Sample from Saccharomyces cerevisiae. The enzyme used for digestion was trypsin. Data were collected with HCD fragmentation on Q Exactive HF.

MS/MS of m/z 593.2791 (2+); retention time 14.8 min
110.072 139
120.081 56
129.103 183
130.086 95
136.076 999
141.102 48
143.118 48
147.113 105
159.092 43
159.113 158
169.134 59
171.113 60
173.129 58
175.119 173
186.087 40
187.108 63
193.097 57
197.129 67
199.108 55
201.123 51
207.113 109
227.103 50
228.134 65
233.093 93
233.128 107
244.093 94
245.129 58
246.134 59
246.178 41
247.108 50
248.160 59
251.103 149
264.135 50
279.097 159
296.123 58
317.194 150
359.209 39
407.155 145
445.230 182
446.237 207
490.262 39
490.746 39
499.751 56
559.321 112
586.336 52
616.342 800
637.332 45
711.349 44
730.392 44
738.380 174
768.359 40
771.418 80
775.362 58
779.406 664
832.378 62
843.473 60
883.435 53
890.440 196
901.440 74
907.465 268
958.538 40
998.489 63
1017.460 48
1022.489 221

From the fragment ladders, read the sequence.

In neutral form, the 2+ precursor at m/z 593.2791 has a mass of 1184.544 Da.

y ions read from the C-terminal end; the starting point is water plus a proton (19.018):
y1 175.119: +156.101 = R
y3 317.194: +142.075 = tentatively A + A
y4 446.237: +129.043 = E
y5 559.321: +113.084 = L/I
y6 616.342: +57.021 = G
y7 779.406: +163.064 = Y
y8 907.465: +128.059 = Q
y9 1022.489: +115.024 = D
Whole peptide (MH+) minus the last y ion: 163.06 = Y

b series, read from the N-terminus, starting from a proton (1.007):
b2 279.097: +278.090 = perhaps D + Y, or F + M, or M + M(+15.99) (order unknown)
b3 407.155: +128.058 = Q

The steps fix YDQYGLE{142.075}R, where a mass stands for residues that they leave open. Each L may be isoleucine.

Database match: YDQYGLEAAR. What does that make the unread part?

AA accounts for the 142.075 gap (calc. 142.074).
The peptide's calculated mass is 1184.546 Da.

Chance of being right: 99%
Marked peaks: 136.08 (Imm-Y); 616.34 (y6); 779.41 (y7); 907.47 (y8); 1022.49 (y9); 446.24 (y4); 890.44 (y8-NH3); 445.23 (y8-H2O++); 175.12 (y1); 279.10 (b2); 317.19 (y3); 251.10 (a2); 407.16 (b3); 559.32 (y5); 244.09 (int(DQ)); 171.11 (int(GL)); 143.12 (int(GL-CO))